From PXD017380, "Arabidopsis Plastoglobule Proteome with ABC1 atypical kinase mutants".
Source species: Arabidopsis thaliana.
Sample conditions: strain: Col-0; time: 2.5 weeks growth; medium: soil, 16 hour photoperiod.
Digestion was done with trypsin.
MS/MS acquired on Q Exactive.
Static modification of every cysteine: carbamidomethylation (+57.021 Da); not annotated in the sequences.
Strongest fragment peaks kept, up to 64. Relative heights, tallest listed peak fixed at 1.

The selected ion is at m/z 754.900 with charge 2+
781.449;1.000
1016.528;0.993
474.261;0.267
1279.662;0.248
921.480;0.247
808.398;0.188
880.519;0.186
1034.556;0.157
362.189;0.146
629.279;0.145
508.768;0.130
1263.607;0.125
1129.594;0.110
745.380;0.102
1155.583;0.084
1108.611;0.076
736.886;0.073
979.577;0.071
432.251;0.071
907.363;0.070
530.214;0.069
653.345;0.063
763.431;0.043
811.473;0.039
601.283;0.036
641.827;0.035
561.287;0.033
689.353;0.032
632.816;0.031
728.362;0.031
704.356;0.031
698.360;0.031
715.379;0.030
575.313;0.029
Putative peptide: AEAEEVVPPIPETK
Confidence: 0.90
Modifications: none | Chemical formula: C67H109N15O24 | Monoisotopic mass: 1507.7770 Da | Share of listed intensity explained: 39% | Precursor neutral mass: 1507.785 Da | Specificity: one end was not made by the enzyme
Ion assignments: y8-NH3++ = 432.251 | y4+ = 474.261 | b5+ = 530.214 | a6+ = 601.283 | b6+ = 629.279 | y7-H2O+ = 763.431 | y7+ = 781.449 | y8+ = 880.519 | y9+ = 979.577 | y10+ = 1108.611